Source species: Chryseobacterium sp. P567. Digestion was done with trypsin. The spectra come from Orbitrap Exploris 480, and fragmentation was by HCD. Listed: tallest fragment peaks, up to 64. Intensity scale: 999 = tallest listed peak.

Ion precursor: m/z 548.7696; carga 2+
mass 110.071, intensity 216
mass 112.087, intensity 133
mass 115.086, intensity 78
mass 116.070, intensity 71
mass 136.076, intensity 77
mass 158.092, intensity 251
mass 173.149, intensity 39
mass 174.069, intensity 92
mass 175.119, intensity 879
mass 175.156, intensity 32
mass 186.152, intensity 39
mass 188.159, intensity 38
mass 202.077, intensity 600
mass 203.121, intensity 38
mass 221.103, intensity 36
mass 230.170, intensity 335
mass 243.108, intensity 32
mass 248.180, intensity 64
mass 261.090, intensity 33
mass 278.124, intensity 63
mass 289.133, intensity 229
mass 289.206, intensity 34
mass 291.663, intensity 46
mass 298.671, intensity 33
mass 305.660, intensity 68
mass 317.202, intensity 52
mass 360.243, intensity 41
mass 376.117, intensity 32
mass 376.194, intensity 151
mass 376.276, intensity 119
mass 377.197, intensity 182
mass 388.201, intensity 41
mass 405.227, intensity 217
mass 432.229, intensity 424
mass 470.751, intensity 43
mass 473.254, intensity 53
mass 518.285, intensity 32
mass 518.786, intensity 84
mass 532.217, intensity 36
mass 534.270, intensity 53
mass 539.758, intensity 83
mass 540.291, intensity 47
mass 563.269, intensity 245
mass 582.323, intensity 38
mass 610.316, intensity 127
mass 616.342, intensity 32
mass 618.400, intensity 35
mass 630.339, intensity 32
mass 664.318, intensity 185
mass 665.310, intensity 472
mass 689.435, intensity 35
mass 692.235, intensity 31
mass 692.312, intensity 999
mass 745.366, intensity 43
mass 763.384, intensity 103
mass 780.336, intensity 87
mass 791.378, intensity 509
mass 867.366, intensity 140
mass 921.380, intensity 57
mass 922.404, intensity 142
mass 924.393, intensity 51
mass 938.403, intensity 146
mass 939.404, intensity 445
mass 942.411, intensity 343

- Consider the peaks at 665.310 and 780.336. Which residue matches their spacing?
  They sit 115.026 apart, and that matches aspartate (D) (residue mass 115.027).

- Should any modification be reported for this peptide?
  Yes (a TMT 6/10/11-plex tag on the N-terminus).

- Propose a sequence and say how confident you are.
  (+229.16)-SDMEVMR
Confidence in the match: near certain
Other candidates: none close

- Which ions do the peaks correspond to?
  692.312 b4, 175.119 y1, 791.378 b5, 665.310 y5, 432.229 b2, 230.170 tag ion, 158.092 y1-17, 563.269 b3, 289.133 y2-17, 405.227 y3, 664.318 a4, 112.087 imm(R-17), 763.384 a5, 780.336 y6, 534.270 y4, 317.202 b1, 388.201 y3-17, 289.206 a1, 261.090 int ME, 376.117 int DME

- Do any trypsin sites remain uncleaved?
  It has none.

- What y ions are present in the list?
  y1, y3, y4, y5 and y6.

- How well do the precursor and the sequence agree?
  The calculated m/z comes out at 548.7701, for an error of -0.8 ppm.